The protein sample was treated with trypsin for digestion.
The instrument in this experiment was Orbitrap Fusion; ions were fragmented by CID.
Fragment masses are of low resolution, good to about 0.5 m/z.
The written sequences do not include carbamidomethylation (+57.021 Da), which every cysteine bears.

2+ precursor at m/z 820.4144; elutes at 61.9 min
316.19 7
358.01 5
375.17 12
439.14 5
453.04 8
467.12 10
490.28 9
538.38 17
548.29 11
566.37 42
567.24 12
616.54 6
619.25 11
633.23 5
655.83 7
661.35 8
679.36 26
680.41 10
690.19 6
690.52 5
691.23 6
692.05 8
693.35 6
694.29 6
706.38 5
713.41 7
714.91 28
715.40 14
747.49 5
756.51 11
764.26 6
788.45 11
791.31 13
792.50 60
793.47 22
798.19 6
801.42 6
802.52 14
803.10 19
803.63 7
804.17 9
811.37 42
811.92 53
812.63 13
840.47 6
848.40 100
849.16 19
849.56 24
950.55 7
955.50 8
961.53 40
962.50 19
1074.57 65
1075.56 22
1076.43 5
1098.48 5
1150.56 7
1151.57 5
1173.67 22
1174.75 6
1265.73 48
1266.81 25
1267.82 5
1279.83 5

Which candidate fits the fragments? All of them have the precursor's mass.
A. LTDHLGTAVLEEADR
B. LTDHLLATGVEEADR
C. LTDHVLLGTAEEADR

C

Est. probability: 99%
What each peak is:
* 467.12 = b4
* 490.28 = y4
* 538.38 = a5
* 548.29 = b5-H2O
* 566.37 = b5
* 567.24 = b5 iso1
* 619.25 = y5
* 655.83 = y12 2+
* 661.35 = b6-H2O
* 679.36 = b6
* 680.41 = b6 iso1
* 690.19 = y6
* 713.41 = y13 2+
* 791.31 = y7
* 792.50 = b7
* 793.47 = b7 iso1
* 811.37 = parent-H2O 2+
* 848.40 = y8
* 849.56 = b8
* 950.55 = b9
* 961.53 = y9
* 962.50 = y9 iso1
* 1074.57 = y10
* 1075.56 = y10 iso1
* 1150.56 = b11
* 1151.57 = b11 iso1
* 1173.67 = y11
* 1174.75 = y11 iso1
* 1279.83 = b12